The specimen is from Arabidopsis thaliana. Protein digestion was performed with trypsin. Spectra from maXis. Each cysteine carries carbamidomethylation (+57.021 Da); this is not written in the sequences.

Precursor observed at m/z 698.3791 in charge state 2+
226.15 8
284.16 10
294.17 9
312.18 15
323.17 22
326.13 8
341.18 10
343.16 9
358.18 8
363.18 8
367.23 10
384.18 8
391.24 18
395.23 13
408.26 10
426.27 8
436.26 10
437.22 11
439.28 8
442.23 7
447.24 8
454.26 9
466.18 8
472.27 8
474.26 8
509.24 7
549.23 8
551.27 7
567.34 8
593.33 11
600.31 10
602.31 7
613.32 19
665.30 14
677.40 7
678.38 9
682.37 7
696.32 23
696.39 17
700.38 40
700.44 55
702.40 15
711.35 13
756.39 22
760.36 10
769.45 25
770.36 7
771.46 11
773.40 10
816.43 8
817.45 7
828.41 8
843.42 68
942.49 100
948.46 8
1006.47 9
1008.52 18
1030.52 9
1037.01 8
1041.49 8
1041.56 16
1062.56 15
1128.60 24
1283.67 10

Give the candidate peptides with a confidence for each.
IGPSVVSYTTMIK - confident

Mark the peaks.
- internal-PSV, 284.16
- internal-GPSV, 341.18
- y3, 391.24
- a5, 426.27
- b5-H2O, 436.26
- b5, 454.26
- y5, 593.33
- y11²⁺, 613.32
- y6, 756.39
- y7, 843.42
- y8, 942.49
- y9, 1041.56
- y10, 1128.60